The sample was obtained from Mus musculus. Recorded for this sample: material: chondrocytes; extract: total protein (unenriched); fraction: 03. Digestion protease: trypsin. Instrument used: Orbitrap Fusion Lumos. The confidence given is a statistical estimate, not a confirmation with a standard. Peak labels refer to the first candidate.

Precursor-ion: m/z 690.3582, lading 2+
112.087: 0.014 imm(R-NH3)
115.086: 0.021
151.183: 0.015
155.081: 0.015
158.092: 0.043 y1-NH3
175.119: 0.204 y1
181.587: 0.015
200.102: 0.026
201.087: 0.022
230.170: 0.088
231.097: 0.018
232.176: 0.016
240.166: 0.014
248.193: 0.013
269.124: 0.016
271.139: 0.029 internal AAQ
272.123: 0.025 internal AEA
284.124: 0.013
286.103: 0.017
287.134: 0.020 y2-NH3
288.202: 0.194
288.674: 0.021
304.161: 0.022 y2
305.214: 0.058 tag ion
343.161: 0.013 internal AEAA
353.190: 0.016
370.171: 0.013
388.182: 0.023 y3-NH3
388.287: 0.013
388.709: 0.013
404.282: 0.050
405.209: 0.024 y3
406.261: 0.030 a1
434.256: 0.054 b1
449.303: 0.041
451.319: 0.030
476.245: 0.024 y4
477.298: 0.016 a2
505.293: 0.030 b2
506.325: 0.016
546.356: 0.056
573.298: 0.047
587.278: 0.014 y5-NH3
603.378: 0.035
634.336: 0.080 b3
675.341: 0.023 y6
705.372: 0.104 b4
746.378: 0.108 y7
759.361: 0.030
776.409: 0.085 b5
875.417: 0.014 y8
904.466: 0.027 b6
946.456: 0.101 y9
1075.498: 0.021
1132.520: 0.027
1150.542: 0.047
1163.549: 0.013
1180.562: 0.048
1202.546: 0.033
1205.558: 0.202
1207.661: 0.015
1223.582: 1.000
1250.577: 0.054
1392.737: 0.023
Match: (tmtpro)-EAEAAQATER
Conf.: very high
Molecular formula: C50[13C]7H95N15[15N]2O22; Calculated mass: 1378.7013 Da; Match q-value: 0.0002; Taxon: Mus musculus; Observed mass: 1378.702 Da